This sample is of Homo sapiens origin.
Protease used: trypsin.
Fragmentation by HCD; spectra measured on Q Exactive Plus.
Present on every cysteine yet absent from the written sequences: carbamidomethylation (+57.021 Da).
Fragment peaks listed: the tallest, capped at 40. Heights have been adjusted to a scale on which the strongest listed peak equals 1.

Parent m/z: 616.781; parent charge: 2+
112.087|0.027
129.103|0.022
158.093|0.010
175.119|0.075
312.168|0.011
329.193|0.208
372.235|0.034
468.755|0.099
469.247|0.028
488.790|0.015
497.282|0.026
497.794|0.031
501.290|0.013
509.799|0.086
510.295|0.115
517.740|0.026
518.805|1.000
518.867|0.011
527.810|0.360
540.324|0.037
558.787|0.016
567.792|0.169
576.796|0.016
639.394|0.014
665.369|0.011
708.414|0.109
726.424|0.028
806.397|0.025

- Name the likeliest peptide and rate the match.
  KSRVS[Phospho]VS[Phospho]PGR
Estimated probability: 85%
Runners-up: KS[Phospho]RVSVS[Phospho]PGR [10%]

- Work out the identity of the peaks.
  y3 329.193
prec-H3PO4^2+ 567.792
y1 175.119
b5-H3PO4 540.324
b3 372.235
Imm-R-NH3 112.087
y5-H3PO4 497.282
b7-H3PO4 806.397
b6-H3PO4 639.394
y3-NH3 312.168
y1-NH3 158.093

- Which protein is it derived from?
  Serine/arginine repetitive matrix protein 1 (SRRM1, Q8IYB3), residues 425 to 434.

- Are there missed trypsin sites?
  Missed cleavages: 2; C-terminal to K1 and R3.